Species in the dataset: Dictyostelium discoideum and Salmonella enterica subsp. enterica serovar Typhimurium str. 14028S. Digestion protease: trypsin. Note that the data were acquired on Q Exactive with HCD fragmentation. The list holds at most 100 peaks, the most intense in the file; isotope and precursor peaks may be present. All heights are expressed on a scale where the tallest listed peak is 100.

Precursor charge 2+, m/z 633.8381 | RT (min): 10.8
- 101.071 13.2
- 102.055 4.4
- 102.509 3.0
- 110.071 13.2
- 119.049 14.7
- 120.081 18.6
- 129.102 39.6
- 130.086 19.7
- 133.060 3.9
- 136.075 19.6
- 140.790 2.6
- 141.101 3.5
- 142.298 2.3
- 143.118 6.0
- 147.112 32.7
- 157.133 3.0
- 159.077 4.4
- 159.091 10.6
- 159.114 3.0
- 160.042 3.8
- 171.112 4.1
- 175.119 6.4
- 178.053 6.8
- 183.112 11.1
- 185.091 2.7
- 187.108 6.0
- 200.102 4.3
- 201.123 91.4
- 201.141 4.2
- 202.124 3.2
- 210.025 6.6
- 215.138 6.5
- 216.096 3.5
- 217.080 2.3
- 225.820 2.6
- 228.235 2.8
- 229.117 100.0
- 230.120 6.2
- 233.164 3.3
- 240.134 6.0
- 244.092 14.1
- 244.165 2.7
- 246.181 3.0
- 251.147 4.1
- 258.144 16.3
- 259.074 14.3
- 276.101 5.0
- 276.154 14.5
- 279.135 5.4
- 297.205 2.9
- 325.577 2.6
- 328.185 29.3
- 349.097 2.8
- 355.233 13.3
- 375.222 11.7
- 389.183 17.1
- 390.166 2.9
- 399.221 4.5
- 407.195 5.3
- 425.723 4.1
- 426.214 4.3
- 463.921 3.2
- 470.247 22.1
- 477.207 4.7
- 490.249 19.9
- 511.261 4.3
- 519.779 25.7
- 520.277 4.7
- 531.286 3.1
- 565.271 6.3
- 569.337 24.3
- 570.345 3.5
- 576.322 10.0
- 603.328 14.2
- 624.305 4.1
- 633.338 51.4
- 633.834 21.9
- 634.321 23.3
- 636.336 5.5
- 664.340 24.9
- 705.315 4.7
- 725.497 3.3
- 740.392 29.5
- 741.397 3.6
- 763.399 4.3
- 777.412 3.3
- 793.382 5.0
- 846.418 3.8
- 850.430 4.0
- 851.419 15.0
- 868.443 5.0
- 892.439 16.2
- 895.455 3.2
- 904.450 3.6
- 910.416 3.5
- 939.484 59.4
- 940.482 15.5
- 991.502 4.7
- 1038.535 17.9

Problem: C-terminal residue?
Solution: That is lysine (K).

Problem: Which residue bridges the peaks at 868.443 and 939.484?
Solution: A residue mass of 71.037, that of alanine (A), matches the observed gap of 71.041.

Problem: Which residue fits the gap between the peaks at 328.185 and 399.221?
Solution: Between the peaks lies a gap of 71.036, matching alanine (A), for which the residue mass is 71.037.

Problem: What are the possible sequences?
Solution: DLVAQHLN[Deamidated]VEK
Certainty: 0.99

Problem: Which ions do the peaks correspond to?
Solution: imm. Q (101.071); imm. E (102.055); imm. H (110.071); y1-H2O (129.102); y1-NH3 (130.086); int(VA-CO) (143.118); y1 (147.112); int(VA) (171.112); int(AQ) (200.102); a2 (201.123); a2 isotope (202.124); b2 (229.117); b2 isotope (230.120); int(HL) (251.147); y2-H2O (258.144); y2 (276.154); b3 (328.185); y3 (375.222); b4 (399.221); y7-H2O++ (425.723); y7-NH3++ (426.214); y8++ (470.247); y4 (490.249); y9-NH3++ (511.261); y9++ (519.779); y9++ isotope (520.277); y10++ (576.322); y5 (603.328); precursor++ (633.834); b6 (664.340); y6 (740.392); y6 isotope (741.397); y7-H2O (850.430); y7-NH3 (851.419); y7 (868.443); b8 (892.439); y8 (939.484); y8 isotope (940.482)

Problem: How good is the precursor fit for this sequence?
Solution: Against the calculated m/z of 633.8381, the error is +0.1 ppm.